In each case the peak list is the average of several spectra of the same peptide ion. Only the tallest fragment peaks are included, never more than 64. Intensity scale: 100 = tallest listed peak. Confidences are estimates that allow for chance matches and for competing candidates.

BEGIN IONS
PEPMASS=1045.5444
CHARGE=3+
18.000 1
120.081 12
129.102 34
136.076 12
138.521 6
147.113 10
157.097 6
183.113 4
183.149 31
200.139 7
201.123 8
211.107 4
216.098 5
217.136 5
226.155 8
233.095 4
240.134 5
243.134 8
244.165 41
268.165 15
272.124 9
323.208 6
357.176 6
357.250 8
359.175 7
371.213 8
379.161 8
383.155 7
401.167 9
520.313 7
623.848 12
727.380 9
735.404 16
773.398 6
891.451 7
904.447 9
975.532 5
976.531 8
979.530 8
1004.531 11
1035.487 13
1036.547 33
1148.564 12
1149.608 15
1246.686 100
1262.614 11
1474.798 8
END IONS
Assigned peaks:
- y1-H2O, 129.102
- imm. Y, 136.076
- y1, 147.113
- internal GV, 157.097
- internal IS-H2O, 183.113
- internal IS, 201.123
- internal SQ, 216.098
- y2-H2O, 226.155
- internal TM, 233.095
- internal LE, 243.134
- y2, 244.165
- internal PLG, 268.165
- internal GVD, 272.124
- internal NLE, 357.176
- y3, 357.250
- internal MLN, 359.175
- internal SQY, 379.161
- internal EGVD, 401.167
- y4, 520.313
- y11^2+, 623.848
- y6, 735.404
- b7, 773.398
- b8, 904.447
- y8, 979.530
- b9, 1035.487
- y9, 1036.547
- b10, 1148.564
- y11, 1246.686
- b11, 1262.614
- y13, 1474.798
Match: IKN[+0.9840]SVETMMLNLEGVDIPLGMISQYLPK (secure)
Modifications: deamidation on N3; Formula: C139H232N32O43S3; Intensity explained: 75%; Order not fixed by the main ion series: I1-T7, L12-V15, D16-I17, P18-L19, M21-I22, S23-Q24

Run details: The sample originates from Escherichia coli. Fragmentation = HCD.